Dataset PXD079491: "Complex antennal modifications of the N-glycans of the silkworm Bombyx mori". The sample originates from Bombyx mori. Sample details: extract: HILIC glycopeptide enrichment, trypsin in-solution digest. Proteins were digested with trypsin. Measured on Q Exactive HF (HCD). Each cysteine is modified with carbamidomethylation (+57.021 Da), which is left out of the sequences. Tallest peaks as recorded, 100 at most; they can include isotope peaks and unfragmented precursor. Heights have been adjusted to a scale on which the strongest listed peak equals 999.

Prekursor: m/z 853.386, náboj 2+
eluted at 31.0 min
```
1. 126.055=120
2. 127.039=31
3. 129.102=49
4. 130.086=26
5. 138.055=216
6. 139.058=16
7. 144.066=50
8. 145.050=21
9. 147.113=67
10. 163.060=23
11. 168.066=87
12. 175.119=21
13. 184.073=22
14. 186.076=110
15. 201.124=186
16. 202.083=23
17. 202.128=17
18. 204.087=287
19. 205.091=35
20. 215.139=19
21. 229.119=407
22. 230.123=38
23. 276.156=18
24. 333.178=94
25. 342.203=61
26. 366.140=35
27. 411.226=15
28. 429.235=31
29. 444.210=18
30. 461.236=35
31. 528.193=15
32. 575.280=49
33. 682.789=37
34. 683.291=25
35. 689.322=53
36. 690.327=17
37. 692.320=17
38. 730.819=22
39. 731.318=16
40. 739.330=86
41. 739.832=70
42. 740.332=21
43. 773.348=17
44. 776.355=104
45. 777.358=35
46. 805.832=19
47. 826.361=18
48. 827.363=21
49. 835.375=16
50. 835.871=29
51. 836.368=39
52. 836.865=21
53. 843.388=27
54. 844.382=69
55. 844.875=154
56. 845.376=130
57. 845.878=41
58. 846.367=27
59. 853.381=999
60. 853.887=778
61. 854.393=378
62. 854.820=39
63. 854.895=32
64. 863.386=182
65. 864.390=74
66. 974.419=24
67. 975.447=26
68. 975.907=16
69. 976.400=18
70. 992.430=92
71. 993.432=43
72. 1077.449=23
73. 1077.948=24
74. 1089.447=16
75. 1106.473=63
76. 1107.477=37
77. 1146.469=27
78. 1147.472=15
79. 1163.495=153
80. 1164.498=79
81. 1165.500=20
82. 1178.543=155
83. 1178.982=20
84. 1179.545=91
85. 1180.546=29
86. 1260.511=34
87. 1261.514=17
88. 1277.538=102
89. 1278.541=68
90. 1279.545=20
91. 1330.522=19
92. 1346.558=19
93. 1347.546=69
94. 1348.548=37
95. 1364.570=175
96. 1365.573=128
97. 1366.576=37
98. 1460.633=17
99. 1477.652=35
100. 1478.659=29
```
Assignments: [(147.113, "y1 +K"), (276.156, "y2 +E"), (333.178, "y3 +G"), (461.236, "y4 +Q"), (575.280, "y5 +N"), (689.322, "y6 +N"), (776.355, "y7 +S"), (863.386, "y8 +S"), (992.430, "y9 +E"), (1106.473, "y10 +N"), (1163.495, "y11 +G"), (1277.538, "y12 +N"), (1364.570, "y13 +S"), (682.789, "y13^2"), (1477.652, "y14 +I"), (739.330, "y14^2"), (229.119, "b2 +VE"), (342.203, "b3 +I"), (429.235, "b4 +S"), (843.388, "b8"), (129.102, "y1-H2O"), (130.086, "y1-NH3"), (444.210, "y4-NH3"), (846.367, "y8-NH3"), (974.419, "y9-H2O"), (1089.447, "y10-NH3"), (1146.469, "y11-NH3"), (1260.511, "y12-NH3"), (1346.558, "y13-H2O"), (1347.546, "y13-NH3"), (1460.633, "y14-NH3"), (730.819, "y14-NH3^2"), (411.226, "b4-H2O"), (826.361, "b8-NH3"), (201.124, "a2"), (844.382, "p-H2O^2"), (844.875, "p-NH3^2"), (853.381, "p^2"), (184.073, "internal-SN-H2O"), (202.083, "internal-SN"), (202.128, "a2 iso1"), (230.123, "b2 iso1"), (683.291, "y13^2 iso1"), (690.327, "y6 iso1"), (731.318, "y14-NH3^2 iso1"), (739.832, "y14^2 iso1"), (740.332, "y14^2 iso2"), (777.358, "y7 iso1"), (845.376, "p-NH3^2 iso1"), (845.878, "p-NH3^2 iso2"), (853.887, "p^2 iso1"), (854.393, "p^2 iso2"), (854.895, "p^2 iso3"), (864.390, "y8 iso1"), (993.432, "y9 iso1"), (1107.477, "y10 iso1"), (1147.472, "y11-NH3 iso1"), (1164.498, "y11 iso1"), (1165.500, "y11 iso2"), (1261.514, "y12-NH3 iso1"), (1278.541, "y12 iso1"), (1279.545, "y12 iso2"), (1348.548, "y13-NH3 iso1"), (1365.573, "y13 iso1"), (1366.576, "y13 iso2"), (1478.659, "y14 iso1")]
What it could be:
1) VEISNGNESSNNQGEK (confidence 99%)
Modifications: none
Intensity explained: 77%
Source protein: RRM domain-containing protein (101746268, A0A8R2AXT0)
Species: Bombyx mori
Precursor neutral mass: 1704.757 Da